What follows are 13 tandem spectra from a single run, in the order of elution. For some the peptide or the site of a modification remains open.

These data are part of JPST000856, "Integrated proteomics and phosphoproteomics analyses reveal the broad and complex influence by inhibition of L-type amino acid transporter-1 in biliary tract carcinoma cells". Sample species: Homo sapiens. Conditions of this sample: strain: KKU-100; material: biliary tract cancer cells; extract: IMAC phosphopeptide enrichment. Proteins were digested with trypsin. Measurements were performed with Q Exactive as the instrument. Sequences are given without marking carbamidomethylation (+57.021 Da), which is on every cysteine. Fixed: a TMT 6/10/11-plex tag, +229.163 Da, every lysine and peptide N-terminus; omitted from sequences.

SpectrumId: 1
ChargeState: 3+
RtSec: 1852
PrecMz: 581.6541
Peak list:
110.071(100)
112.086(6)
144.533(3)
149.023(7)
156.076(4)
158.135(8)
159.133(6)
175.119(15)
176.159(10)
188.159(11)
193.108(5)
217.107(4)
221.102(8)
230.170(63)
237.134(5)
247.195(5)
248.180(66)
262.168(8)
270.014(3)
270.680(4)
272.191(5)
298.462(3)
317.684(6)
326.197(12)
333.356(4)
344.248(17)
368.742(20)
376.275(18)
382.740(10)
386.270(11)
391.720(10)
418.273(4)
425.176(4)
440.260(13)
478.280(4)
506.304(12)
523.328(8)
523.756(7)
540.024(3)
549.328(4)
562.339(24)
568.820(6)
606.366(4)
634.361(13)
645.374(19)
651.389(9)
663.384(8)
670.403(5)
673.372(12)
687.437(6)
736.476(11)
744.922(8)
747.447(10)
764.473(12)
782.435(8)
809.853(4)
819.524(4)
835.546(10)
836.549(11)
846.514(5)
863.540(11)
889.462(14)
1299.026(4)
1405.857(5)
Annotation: 376.275 [y1 +K]; 562.339 [y3 +GE]; 386.270 [b1 +R]; 523.328 [b2 +H]; 262.168 [b2++]; 651.389 [b3 +Q]; 326.197 [b3++]; 764.473 [b4 +L]; 382.740 [b4++]; 863.540 [b5 +V]; 645.374 [y4-H3PO4]; 782.435 [y5-H3PO4]; 391.720 [y5-H3PO4++]; 506.304 [b2-NH3]; 634.361 [b3-NH3]; 317.684 [b3-NH3++]; 747.447 [b4-NH3]; 846.514 [b5-NH3]; 736.476 [a4]; 835.546 [a5]; 237.134 [internal VH]; 110.071 [Imm-H]; 112.086 [Imm-R-NH3]; 230.170 [cleaved tag]; 836.549 [a5 isotope]
ID: RHQLVHT[Phospho]GEK
Confidence: 0.90
Competing matches: none
Mods: phosphorylation on T7
Molecular formula: C67[13C]8H126N21[15N]2O22P

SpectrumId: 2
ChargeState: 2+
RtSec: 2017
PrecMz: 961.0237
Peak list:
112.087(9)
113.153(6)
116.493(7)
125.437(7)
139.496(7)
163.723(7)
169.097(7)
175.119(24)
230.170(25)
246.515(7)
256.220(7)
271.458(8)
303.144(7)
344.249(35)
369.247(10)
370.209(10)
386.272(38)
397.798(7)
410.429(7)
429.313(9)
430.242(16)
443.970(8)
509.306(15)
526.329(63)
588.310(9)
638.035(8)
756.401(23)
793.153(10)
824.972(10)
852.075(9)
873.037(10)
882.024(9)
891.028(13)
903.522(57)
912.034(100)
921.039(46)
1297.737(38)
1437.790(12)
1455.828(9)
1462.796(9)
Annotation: 175.119 [y1 +R]; 430.242 [y4 +PAS]; 588.310 [y6 +SA]; 756.401 [y8 +PA]; 1297.737 [y11 +PSK]; 386.272 [b1 +R]; 1437.790 [y13-H3PO4]; 526.329 [b3-H3PO4]; 429.313 [a2]; 912.034 [parent-H3PO4++]; 169.097 [internal PA]; 112.087 [Imm-R-NH3]; 230.170 [cleaved tag]
ID: RAS[Phospho]PSKPASAPASR
Confidence: 0.90
Competing matches: none
Mods: phosphorylation on S3
Molecular formula: C73[13C]8H140N23[15N]2O26P
Protein: Microtubule-associated protein 4 (MAP4, P27816)

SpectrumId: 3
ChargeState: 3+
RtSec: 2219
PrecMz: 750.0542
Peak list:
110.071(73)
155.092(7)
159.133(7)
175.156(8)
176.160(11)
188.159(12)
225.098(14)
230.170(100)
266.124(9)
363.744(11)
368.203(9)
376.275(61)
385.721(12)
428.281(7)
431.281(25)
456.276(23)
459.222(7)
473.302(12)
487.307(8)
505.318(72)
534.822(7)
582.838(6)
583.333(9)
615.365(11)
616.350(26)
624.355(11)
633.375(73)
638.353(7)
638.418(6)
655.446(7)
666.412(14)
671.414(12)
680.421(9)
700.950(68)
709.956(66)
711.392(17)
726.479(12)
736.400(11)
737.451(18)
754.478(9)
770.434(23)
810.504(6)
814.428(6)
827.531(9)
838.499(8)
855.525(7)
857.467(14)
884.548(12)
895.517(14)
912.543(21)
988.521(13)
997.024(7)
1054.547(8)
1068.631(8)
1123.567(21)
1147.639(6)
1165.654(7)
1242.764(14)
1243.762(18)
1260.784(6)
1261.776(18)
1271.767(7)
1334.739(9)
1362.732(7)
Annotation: 376.275 [y1 +K]; 505.318 [y2 +E]; 633.375 [y3 +Q]; 770.434 [y4 +H]; 385.721 [y4++]; 857.467 [y5 +S]; 473.302 [b2 +SR]; 754.478 [b5 +PLA]; 855.525 [b6 +T]; 912.543 [b7 +G]; 487.307 [y2-H2O]; 615.365 [y3-H2O]; 616.350 [y3-NH3]; 1054.547 [y7-H3PO4]; 456.276 [b2-NH3]; 666.412 [b4-NH3]; 737.451 [b5-NH3]; 838.499 [b6-NH3]; 895.517 [b7-NH3]; 1165.654 [b10-H3PO4]; 583.333 [b10-H3PO4++]; 726.479 [a5]; 827.531 [a6]; 884.548 [a7]; 225.098 [internal SH]; 266.124 [internal HQ]; 110.071 [Imm-H]; 230.170 [cleaved tag]
ID: SRPLATGPSS[Phospho]QSHQEK
Confidence: 0.85
Competing matches: SRPLATGPS[Phospho]SQSHQEK (0.15)
Mods: phosphorylation on S10
Molecular formula: C86[13C]8H157N26[15N]2O33P
Protein: BRCA1-A complex subunit RAP80 (UIMC1, Q96RL1)

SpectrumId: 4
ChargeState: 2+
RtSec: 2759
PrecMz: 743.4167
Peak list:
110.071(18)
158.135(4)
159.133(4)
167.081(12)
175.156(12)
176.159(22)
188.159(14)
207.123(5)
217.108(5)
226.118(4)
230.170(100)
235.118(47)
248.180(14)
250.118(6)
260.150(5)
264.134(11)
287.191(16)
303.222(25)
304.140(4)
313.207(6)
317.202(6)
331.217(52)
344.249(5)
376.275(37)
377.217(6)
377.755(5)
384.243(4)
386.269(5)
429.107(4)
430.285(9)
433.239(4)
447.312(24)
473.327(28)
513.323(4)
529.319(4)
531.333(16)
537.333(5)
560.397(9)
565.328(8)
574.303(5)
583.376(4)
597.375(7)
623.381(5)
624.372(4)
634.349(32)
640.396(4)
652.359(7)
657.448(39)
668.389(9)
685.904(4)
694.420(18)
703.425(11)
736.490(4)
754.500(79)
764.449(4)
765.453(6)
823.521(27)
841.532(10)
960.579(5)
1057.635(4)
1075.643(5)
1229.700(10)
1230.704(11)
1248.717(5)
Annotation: 376.275 [y1 +K]; 447.312 [y2 +A]; 560.397 [y3 +L]; 657.448 [y4 +P]; 754.500 [y5 +P]; 377.755 [y5++]; 331.217 [b1 +T]; 565.328 [b3 +PH]; 430.285 [y2-NH3]; 823.521 [y6-H3PO4]; 960.579 [y7-H3PO4]; 1057.635 [y8-H3PO4]; 529.319 [y8-H3PO4++]; 634.349 [b4-H3PO4]; 303.222 [a1]; 537.333 [a3]; 694.420 [parent-H3PO4++]; 207.123 [internal PH-CO]; 235.118 [internal PH]; 110.071 [Imm-H]; 230.170 [cleaved tag]
ID: TPHS[Phospho]PPLAK
Confidence: 0.99
Competing matches: none
Mods: phosphorylation on S4
Molecular formula: C59[13C]8H111N14[15N]2O19P
Protein: Tensin-4 (TNS4, Q8IZW8)

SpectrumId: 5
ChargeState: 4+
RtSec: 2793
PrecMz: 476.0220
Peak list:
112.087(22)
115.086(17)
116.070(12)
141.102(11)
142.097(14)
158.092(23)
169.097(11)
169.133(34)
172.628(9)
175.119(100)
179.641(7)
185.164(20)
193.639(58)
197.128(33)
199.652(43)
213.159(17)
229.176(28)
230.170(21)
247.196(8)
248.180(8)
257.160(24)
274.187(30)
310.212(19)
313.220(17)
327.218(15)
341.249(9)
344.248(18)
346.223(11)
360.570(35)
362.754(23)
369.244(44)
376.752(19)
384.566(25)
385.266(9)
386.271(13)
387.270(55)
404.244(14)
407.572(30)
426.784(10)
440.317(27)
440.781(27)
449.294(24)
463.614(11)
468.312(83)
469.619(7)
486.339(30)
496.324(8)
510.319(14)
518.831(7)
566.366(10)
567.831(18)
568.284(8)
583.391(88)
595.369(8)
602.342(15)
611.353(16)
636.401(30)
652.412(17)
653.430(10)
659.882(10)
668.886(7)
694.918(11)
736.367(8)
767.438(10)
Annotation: 175.119 [y1 +R]; 274.187 [y2 +V]; 387.270 [y3 +I]; 486.339 [y4 +V]; 583.391 [y5 +P]; 386.271 [b1 +R]; 193.639 [b1++]; 653.430 [b4 +VPA]; 327.218 [b4++]; 376.752 [b5++ +V]; 440.781 [b6++ +Q]; 518.831 [b7++ +R]; 346.223 [b7+++]; 384.566 [b8+++ +D]; 158.092 [y1-NH3]; 257.160 [y2-NH3]; 566.366 [y5-NH3]; 652.412 [y6-H3PO4]; 767.438 [y7-H3PO4]; 611.353 [y11-H3PO4++]; 659.882 [y12-H3PO4++]; 468.312 [b2-NH3]; 636.401 [b4-NH3]; 510.319 [b7-NH3++]; 567.831 [b8-NH3++]; 141.102 [internal PA-CO]; 169.097 [internal PA]; 169.133 [internal VP-CO]; 185.164 [internal VI-CO]; 197.128 [internal VP]; 213.159 [internal VI]; 310.212 [internal PVI]; 112.087 [Imm-R-NH3]; 230.170 [cleaved tag]
ID: RVPAVQRDS[Phospho]PVIVR
Confidence: 0.99
Competing matches: none
Mods: phosphorylation on S9
Molecular formula: C77[13C]4H143N25[15N]O24P
Protein: Protein capicua homolog (CIC, Q96RK0)

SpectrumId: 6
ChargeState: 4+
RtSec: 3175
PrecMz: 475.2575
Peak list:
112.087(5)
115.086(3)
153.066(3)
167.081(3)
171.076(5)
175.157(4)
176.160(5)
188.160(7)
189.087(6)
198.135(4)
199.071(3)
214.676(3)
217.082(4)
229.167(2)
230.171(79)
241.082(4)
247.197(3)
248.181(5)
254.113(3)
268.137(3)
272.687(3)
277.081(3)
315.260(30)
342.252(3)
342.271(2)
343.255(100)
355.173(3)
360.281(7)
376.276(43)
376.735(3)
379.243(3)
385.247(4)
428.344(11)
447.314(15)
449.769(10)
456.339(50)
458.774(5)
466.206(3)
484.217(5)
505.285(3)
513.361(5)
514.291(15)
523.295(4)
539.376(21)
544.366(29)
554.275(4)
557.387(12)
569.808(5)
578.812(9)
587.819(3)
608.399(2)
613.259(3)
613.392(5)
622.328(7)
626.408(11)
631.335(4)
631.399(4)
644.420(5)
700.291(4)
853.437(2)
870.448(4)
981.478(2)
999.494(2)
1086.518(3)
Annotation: 376.276 [y1 +K]; 447.314 [y2 +A]; 544.366 [y3 +P]; 272.687 [y3++]; 343.255 [b1 +L]; 456.339 [b2 +I]; 557.387 [b3 +T]; 644.420 [b4 +S]; 613.392 [y4-H3PO4]; 385.247 [y5-H3PO4++]; 449.769 [y6-H3PO4++]; 514.291 [y7-H3PO4++]; 554.275 [y7-H2O++]; 578.812 [y8-H3PO4++]; 622.328 [y9-H3PO4++]; 539.376 [b3-H2O]; 626.408 [b4-H2O]; 315.260 [a1]; 428.344 [a2]; 171.076 [internal TS-H2O]; 189.087 [internal TS]; 199.071 [internal SE-H2O]; 217.082 [internal SE]; 112.087 [Imm-R-NH3]; 230.171 [cleaved tag]
ID: LITSEEERS[Phospho]PAK
Confidence: 0.95
Competing matches: none
Mods: phosphorylation on S9
Molecular formula: C73[13C]8H139N18[15N]2O29P
Protein: TP53-binding protein 1 (TP53BP1, Q12888)

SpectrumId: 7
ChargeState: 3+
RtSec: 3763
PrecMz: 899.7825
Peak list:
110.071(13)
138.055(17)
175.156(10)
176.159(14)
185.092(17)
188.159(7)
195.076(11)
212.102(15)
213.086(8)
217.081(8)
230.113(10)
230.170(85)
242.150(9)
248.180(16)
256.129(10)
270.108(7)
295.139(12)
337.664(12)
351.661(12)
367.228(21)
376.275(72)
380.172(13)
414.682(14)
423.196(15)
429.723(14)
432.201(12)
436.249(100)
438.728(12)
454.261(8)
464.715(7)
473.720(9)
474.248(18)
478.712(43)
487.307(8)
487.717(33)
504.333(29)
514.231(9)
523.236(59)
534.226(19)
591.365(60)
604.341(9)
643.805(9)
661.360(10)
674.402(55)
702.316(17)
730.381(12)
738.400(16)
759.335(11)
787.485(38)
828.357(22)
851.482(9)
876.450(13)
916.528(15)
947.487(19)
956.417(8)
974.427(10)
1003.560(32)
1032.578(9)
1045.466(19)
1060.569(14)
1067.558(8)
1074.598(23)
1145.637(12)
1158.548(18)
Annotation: 376.275 [y1 +K]; 504.333 [y2 +Q]; 591.365 [y3 +S]; 738.400 [y4 +M[Oxidation]]; 851.482 [y5 +L]; 1067.558 [y7 +SE]; 367.228 [b1 +H]; 534.226 [b2 +S[Phospho]]; 702.316 [b4 +PA]; 351.661 [b4++]; 759.335 [b5 +G]; 380.172 [b5++]; 974.427 [b7 +SQ]; 487.717 [b7++]; 1045.466 [b8 +A]; 523.236 [b8++]; 1158.548 [b9 +L]; 643.805 [b10++ +Q]; 487.307 [y2-NH3]; 674.402 [y4-CH4SO]; 787.485 [y5-CH4SO]; 916.528 [y6-CH4SO]; 1003.560 [y7-CH4SO]; 1074.598 [y8-CH4SO]; 1145.637 [y9-CH4SO]; 436.249 [b2-H3PO4]; 604.341 [b4-H3PO4]; 661.360 [b5-H3PO4]; 828.357 [b6-H2O]; 414.682 [b6-H2O++]; 876.450 [b7-H3PO4]; 956.417 [b7-H2O]; 438.728 [b7-H3PO4++]; 478.712 [b7-H2O++]; 947.487 [b8-H3PO4]; 474.248 [b8-H3PO4++]; 514.231 [b8-H2O++]; 1060.569 [b9-H3PO4]; 212.102 [internal QT-H2O]; 217.081 [internal SE]; 230.113 [internal QT]; 242.150 [internal LQ]; 110.071 [Imm-H]; 230.170 [cleaved tag]
ID: HS[Phospho]PAGSQALQTTAASELM[Oxidation]SQK
Confidence: 0.99
Competing matches: none
Mods: phosphorylation on S2 and oxidation on M18
Molecular formula: C104[13C]8H188N29[15N]2O41PS
Protein: NF-X1-type zinc finger protein NFXL1 (NFXL1, Q6ZNB6)

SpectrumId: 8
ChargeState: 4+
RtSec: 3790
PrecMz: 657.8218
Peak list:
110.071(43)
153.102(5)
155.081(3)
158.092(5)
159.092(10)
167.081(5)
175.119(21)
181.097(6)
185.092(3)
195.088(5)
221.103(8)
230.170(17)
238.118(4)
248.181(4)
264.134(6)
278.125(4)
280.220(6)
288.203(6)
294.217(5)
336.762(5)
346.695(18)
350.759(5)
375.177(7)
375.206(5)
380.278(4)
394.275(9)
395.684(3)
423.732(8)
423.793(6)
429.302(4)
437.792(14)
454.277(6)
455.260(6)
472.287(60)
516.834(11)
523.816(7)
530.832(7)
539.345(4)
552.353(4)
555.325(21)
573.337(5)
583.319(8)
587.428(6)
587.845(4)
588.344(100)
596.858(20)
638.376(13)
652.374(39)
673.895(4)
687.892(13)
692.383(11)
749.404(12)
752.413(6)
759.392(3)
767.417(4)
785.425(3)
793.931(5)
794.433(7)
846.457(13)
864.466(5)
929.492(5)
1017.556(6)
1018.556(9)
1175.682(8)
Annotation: 175.119 [y1 +R]; 288.203 [y2 +L]; 472.287 [y4 +PS]; 395.684 [y6++ +HT[Phospho]]; 587.428 [b1 +K]; 294.217 [b1++]; 350.759 [b2++ +L]; 394.275 [b3++ +S]; 437.792 [b4++ +S]; 530.832 [b5++ +W]; 1175.682 [b6 +D]; 588.344 [b6++]; 652.374 [b7++ +Q]; 687.892 [b8++ +A]; 752.413 [b9++ +E]; 158.092 [y1-NH3]; 454.277 [y4-H2O]; 455.260 [y4-NH3]; 555.325 [y5-H3PO4]; 692.383 [y6-H3PO4]; 346.695 [y6-H3PO4++]; 749.404 [y7-H3PO4]; 375.206 [y7-H3PO4++]; 846.457 [y8-H3PO4]; 423.732 [y8-H3PO4++]; 793.931 [b10-H3PO4++]; 155.081 [internal PG]; 167.081 [internal PS-H2O]; 185.092 [internal PS]; 195.088 [internal GH]; 110.071 [Imm-H]; 159.092 [Imm-W]; 230.170 [cleaved tag]; 794.433 [b10-H3PO4++ isotope]
ID: KLSSWDQAET[Phospho]PGHT[Phospho]PSLR
Confidence: 0.99
Competing matches: none
Mods: phosphorylation on T10 and phosphorylation on T14
Molecular formula: C103[13C]8H178N28[15N]2O39P2
Protein: Splicing factor 3B subunit 1 (SF3B1, O75533)

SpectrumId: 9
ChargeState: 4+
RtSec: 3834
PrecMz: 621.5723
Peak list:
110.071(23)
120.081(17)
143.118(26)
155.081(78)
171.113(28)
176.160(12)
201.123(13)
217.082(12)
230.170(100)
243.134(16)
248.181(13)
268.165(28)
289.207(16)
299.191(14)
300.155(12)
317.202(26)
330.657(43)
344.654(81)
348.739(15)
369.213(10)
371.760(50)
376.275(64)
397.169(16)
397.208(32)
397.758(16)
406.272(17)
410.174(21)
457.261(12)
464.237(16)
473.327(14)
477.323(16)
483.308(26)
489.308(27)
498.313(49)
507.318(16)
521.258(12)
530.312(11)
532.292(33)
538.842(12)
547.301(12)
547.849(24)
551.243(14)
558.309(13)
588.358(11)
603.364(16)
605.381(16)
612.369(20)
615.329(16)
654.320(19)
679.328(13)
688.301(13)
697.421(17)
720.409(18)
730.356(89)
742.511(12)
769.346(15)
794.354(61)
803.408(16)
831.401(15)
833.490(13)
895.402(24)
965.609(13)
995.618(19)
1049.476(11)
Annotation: 376.275 [y1 +K]; 742.511 [y4 +PLR]; 371.760 [y4++]; 547.301 [y7++ +PSS[Phospho]]; 317.202 [b1 +S]; 464.237 [b2 +M[Oxidation]]; 521.258 [b3 +G]; 679.328 [b5 +TG]; 794.354 [b6 +D]; 895.402 [b7 +T]; 1049.476 [b9 +PG]; 406.272 [y5-H3PO4++]; 995.618 [y7-H3PO4]; 498.313 [y7-H3PO4++]; 547.849 [y8-H3PO4++]; 612.369 [y9-H3PO4++]; 697.421 [y11-H3PO4++]; 457.261 [b3-CH4SO]; 558.309 [b4-CH4SO]; 615.329 [b5-CH4SO]; 730.356 [b6-CH4SO]; 831.401 [b7-CH4SO]; 289.207 [a1]; 268.165 [internal PGL]; 300.155 [internal GLE]; 369.213 [internal TPGL]; 397.208 [internal PGLE]; 230.170 [cleaved tag]
ID: SM[Oxidation]GTGDTPGLEVPSS[Phospho]PLRK
Confidence: 0.95
Competing matches: none
Mods: oxidation on M2 and phosphorylation on S15
Molecular formula: C97[13C]8H178N25[15N]2O37PS
Protein: Zinc finger C3HC-type protein 1 (ZC3HC1, Q86WB0)

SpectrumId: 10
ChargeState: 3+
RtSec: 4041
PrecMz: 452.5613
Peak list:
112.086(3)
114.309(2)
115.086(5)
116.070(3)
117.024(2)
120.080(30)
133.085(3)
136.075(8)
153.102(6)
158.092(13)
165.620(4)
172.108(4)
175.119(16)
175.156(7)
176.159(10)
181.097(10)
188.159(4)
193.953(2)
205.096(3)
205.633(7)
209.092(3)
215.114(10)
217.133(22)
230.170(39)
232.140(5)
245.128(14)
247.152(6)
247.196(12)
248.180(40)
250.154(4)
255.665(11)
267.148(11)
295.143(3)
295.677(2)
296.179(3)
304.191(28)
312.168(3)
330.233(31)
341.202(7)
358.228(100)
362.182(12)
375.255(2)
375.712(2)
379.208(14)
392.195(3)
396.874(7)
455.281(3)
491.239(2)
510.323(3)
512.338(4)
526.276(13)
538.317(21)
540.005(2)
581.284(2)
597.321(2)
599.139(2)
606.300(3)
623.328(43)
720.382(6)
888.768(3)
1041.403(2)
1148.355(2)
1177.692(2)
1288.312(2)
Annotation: 175.119 [y1 +R]; 232.140 [y2 +G]; 379.208 [y3 +F]; 526.276 [y4 +F]; 623.328 [y5 +P]; 312.168 [y5++]; 720.382 [y6 +P]; 358.228 [b1 +Q]; 455.281 [b2 +P]; 158.092 [y1-NH3]; 215.114 [y2-NH3]; 362.182 [y3-NH3]; 606.300 [y5-NH3]; 538.317 [b3-H3PO4]; 330.233 [a1]; 205.096 [internal FG]; 217.133 [internal PF-CO]; 245.128 [internal PF]; 267.148 [internal FF-CO]; 295.143 [internal FF]; 392.195 [internal PFF]; 112.086 [Imm-R-NH3]; 120.080 [Imm-F]; 230.170 [cleaved tag]
ID: QPT[Phospho]PPFFGR
Confidence: 0.99
Competing matches: none
Mods: phosphorylation on T3
Molecular formula: C58[13C]4H92N14[15N]O17P
Protein: RNA-binding protein 14 (RBM14, Q96PK6)

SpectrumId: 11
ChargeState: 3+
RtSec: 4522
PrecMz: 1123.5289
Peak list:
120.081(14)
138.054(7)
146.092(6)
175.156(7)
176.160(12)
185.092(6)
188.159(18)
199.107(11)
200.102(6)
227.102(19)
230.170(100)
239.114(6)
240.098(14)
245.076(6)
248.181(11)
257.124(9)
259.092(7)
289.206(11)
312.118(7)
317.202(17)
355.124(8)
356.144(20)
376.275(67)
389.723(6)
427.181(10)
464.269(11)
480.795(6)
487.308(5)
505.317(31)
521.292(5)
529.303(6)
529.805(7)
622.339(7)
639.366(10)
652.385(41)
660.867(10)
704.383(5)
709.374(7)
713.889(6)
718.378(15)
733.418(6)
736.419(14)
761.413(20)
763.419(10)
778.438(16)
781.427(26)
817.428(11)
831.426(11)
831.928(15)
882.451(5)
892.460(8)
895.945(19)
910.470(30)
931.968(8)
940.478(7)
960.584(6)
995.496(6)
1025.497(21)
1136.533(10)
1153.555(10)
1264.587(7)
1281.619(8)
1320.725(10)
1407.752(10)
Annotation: 376.275 [y1 +K]; 505.317 [y2 +E]; 652.385 [y3 +F]; 781.427 [y4 +E]; 910.470 [y5 +E]; 1025.497 [y6 +D]; 1153.555 [y7 +Q]; 1281.619 [y8 +Q]; 317.202 [b1 +S]; 464.269 [b2 +F]; 521.292 [b3 +G]; 622.339 [b4 +T]; 778.438 [b5 +R]; 389.723 [b5++]; 487.308 [y2-H2O]; 763.419 [y4-H2O]; 892.460 [y5-H2O]; 1136.533 [y7-NH3]; 1264.587 [y8-NH3]; 761.413 [b5-NH3]; 529.303 [b8-H3PO4++]; 718.378 [b12-H3PO4++]; 831.426 [b14-H3PO4++]; 895.945 [b15-H3PO4++]; 995.496 [b17-H3PO4++]; 289.206 [a1]; 185.092 [internal SP]; 199.107 [internal PE-CO]; 200.102 [internal AQ]; 227.102 [internal PE]; 245.076 [internal DE]; 257.124 [internal QQ]; 259.092 [internal EE]; 356.144 [internal PEE]; 427.181 [internal PEEA]; 120.081 [Imm-F]; 230.170 [cleaved tag]; 529.805 [b8-H3PO4++ isotope]; 831.928 [b14-H3PO4++ isotope]
ID: SFGTRPLS[Phospho]SGFSPEEAQQQDEEFEK
Confidence: 0.50
Competing matches: SFGTRPLSSGFS[Phospho]PEEAQQQDEEFEK (0.45)
Protein: 182 kDa tankyrase-1-binding protein (TNKS1BP1, Q9C0C2)

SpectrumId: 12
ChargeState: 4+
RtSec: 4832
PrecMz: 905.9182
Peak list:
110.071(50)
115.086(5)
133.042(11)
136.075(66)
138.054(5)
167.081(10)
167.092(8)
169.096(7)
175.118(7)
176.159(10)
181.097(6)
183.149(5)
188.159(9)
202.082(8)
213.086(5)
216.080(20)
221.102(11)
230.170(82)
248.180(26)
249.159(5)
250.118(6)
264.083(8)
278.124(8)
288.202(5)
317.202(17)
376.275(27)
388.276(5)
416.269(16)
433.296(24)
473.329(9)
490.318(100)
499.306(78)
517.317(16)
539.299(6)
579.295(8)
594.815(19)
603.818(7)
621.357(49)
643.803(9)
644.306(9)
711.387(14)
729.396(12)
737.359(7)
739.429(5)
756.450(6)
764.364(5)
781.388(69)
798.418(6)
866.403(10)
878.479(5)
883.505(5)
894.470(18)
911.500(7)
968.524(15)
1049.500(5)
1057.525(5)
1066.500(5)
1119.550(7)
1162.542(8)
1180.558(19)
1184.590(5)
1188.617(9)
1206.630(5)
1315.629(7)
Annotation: 376.275 [y1 +K]; 433.296 [y2 +G]; 490.318 [y3 +G]; 621.357 [y4 +M]; 781.388 [y5 +C]; 894.470 [y6 +I]; 1057.525 [y7 +Y]; 317.202 [b1 +S]; 416.269 [b2 +V]; 517.317 [b3 +T]; 729.396 [b5 +PD]; 1066.500 [b8 +S[Phospho]LG]; 764.364 [y5-NH3]; 499.306 [b3-H2O]; 711.387 [b5-H2O]; 798.418 [b6-H3PO4]; 911.500 [b7-H3PO4]; 968.524 [b8-H3PO4]; 1206.630 [b10-H3PO4]; 603.818 [b10-H3PO4++]; 643.803 [b10-H2O++]; 388.276 [a2]; 169.096 [internal PA]; 213.086 [internal PD]; 110.071 [Imm-H]; 133.042 [Imm-C(cam)]; 136.075 [Imm-Y]; 230.170 [cleaved tag]; 644.306 [b10-H2O++ isotope]
ID: SVTPDS[Phospho]LGHTPPARGEEELS[Phospho]NYICMGGK
Confidence: 0.50
Competing matches: SVTPDS[Phospho]LGHT[Phospho]PPARGEEELSNYICMGGK (0.30); SVTPDS[Phospho]LGHTPPARGEEELSNY[Phospho]ICMGGK (0.15)
Protein: Insulin receptor substrate 1 (IRS1, P35568)

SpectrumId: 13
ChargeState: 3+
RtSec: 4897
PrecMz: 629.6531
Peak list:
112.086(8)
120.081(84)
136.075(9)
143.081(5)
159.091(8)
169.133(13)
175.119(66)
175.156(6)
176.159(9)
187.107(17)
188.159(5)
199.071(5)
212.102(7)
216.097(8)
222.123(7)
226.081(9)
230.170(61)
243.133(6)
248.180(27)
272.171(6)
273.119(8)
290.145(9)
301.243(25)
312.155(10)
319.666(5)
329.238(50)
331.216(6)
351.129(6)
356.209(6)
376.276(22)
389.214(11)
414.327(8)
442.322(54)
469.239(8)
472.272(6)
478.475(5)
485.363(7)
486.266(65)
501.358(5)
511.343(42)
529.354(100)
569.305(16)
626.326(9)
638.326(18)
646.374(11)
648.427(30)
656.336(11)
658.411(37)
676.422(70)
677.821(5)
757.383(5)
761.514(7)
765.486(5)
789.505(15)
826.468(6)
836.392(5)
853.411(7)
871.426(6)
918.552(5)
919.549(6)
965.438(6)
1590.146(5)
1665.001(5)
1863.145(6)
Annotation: 175.119 [y1 +R]; 290.145 [y2 +D]; 389.214 [y3 +V]; 486.266 [y4 +P]; 329.238 [b1 +V]; 442.322 [b2 +I]; 529.354 [b3 +S]; 676.422 [b4 +F]; 789.505 [b5 +I]; 918.552 [b6 +E]; 273.119 [y2-NH3]; 469.239 [y4-NH3]; 569.305 [y5-H3PO4]; 656.336 [y6-H3PO4]; 757.383 [y7-H3PO4]; 871.426 [y8-H3PO4]; 511.343 [b3-H2O]; 658.411 [b4-H2O]; 301.243 [a1]; 414.327 [a2]; 501.358 [a3]; 648.427 [a4]; 761.514 [a5]; 216.097 [internal NT]; 243.133 [internal IE]; 312.155 [internal PVD]; 112.086 [Imm-R-NH3]; 120.081 [Imm-F]; 230.170 [cleaved tag]
ID: VISFIENTST[Phospho]PVDR
Confidence: 0.90
Competing matches: VISFIENTS[Phospho]TPVDR (0.05)
Mods: phosphorylation on T10
Molecular formula: C77[13C]4H133N19[15N]O29P
Protein: TBC1 domain family member 23 (TBC1D23, Q9NUY8)